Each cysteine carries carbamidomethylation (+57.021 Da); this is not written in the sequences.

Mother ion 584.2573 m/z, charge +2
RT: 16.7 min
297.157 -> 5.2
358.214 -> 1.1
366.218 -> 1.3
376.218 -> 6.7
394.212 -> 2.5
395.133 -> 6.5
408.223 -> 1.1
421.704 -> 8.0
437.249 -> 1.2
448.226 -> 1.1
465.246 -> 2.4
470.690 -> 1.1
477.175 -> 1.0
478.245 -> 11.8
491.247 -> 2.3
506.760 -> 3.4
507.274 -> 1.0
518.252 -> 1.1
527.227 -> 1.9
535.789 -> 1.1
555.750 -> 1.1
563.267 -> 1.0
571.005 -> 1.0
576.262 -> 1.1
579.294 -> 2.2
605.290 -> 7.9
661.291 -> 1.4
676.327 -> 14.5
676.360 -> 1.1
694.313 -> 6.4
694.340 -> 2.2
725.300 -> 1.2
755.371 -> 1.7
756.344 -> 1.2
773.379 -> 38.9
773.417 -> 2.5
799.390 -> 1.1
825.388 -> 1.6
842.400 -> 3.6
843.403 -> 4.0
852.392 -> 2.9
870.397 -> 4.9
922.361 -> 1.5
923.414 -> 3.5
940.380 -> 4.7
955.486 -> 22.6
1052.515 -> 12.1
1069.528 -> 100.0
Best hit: GGLS[+79.9663]PANDTGAK
Match confidence: almost certain, 99%
Formula: C44H75N14O21P
Precursor error: +2.7 ppm
Share of listed intensity explained: 53%
Source protein: Glycylpeptide N-tetradecanoyltransferase 1 (NMT1, P30419)
Location: 44-55
Observed mass: 1166.500 Da
Interpreted peaks:
297.157 -> 5.2 "b4-H3PO4"
358.214 -> 1.1 "y4-H2O"
366.218 -> 1.3 "n/a"
376.218 -> 6.7 "y4"
394.212 -> 2.5 "b5-H3PO4"
395.133 -> 6.5 "b4"
408.223 -> 1.1 "n/a"
421.704 -> 8.0 "y9-H3PO4++"
437.249 -> 1.2 "n/a"
448.226 -> 1.1 "n/a"
465.246 -> 2.4 "b6-H3PO4"
470.690 -> 1.1 "y9++"
477.175 -> 1.0 "n/a"
478.245 -> 11.8 "y10-H3PO4++"
491.247 -> 2.3 "y5"
506.760 -> 3.4 "y11-H3PO4++"
507.274 -> 1.0 "n/a"
518.252 -> 1.1 "n/a"
527.227 -> 1.9 "n/a"
535.789 -> 1.1 "n/a"
555.750 -> 1.1 "y11++"
563.267 -> 1.0 "n/a"
571.005 -> 1.0 "n/a"
576.262 -> 1.1 "n/a"
579.294 -> 2.2 "b7-H3PO4"
605.290 -> 7.9 "y6"
661.291 -> 1.4 "n/a"
676.327 -> 14.5 "y7"
676.360 -> 1.1 "n/a"
694.313 -> 6.4 "b8-H3PO4"
694.340 -> 2.2 "n/a"
725.300 -> 1.2 "n/a"
755.371 -> 1.7 "y8-H2O"
756.344 -> 1.2 "y8-NH3"
773.379 -> 38.9 "y8"
773.417 -> 2.5 "n/a"
799.390 -> 1.1 "n/a"
825.388 -> 1.6 "n/a"
842.400 -> 3.6 "y9-H3PO4"
843.403 -> 4.0 "n/a"
852.392 -> 2.9 "b10-H3PO4"
870.397 -> 4.9 "n/a"
922.361 -> 1.5 "y9-H2O"
923.414 -> 3.5 "b11-H3PO4"
940.380 -> 4.7 "y9"
955.486 -> 22.6 "y10-H3PO4"
1052.515 -> 12.1 "n/a"
1069.528 -> 100.0 "n/a"

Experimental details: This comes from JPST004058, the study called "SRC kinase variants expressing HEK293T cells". Material from Homo sapiens was analysed. The sample: strain: HEK293T; material: cell lysate; extract: TiO2 phosphopeptide enrichment. Peptides were produced with trypsin as the protease.